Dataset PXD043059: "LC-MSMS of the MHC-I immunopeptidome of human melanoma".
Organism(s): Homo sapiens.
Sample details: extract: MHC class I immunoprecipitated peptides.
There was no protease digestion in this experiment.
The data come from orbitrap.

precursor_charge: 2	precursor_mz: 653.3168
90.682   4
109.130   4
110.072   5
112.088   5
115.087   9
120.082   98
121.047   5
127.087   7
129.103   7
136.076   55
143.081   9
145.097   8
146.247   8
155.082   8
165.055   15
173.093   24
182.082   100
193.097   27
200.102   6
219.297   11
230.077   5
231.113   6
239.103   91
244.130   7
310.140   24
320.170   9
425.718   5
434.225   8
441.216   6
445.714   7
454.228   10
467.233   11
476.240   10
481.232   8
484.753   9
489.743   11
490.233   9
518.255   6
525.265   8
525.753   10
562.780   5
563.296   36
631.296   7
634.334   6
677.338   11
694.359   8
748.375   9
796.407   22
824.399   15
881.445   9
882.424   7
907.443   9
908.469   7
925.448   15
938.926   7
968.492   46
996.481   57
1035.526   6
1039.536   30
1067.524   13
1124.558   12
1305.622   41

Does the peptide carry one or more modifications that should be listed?
No modifications to list.

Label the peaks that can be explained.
{"y1+ +Y": 182.082, "y2+ +G": 239.103, "y3+ +A": 310.140, "b2+ +RY": 320.170, "b4+ +KD": 563.296, "b5+ +N": 677.338, "b6+ +F": 824.399, "b7+ +T": 925.448, "b8+ +A": 996.481, "b9+ +A": 1067.524, "b10+ +G": 1124.558, "b10++": 562.780, "b7-H2O+": 907.443, "b7-H2O++": 454.228, "b8-H2O++": 489.743, "b8-NH3++": 490.233, "b9-H2O++": 525.265, "b9-NH3++": 525.753, "a6+": 796.407, "a8+": 968.492, "a9+": 1039.536, "parent+": 1305.622, "AA-CO internal": 115.087, "AA internal": 143.081, "TA-CO internal": 145.097, "TA-H2O internal": 155.082, "TA internal": 173.093, "AAG internal": 200.102, "DN internal": 230.077, "KD internal": 244.130, "imm(R-NH3)": 112.088, "imm(F)": 120.082, "imm(Y)": 136.076}

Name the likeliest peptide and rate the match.
#1 RYKDNFTAAGY - confident, 99%

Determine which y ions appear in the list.
y1, y2 and y3.

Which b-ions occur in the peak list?
b2, b4, b5, b6, b7, b8, b9 and b10.

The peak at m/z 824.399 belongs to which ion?
The peak at m/z 824.399 is assigned to b6+, which represents the first 6 residues (RYKDNF), charge 1+.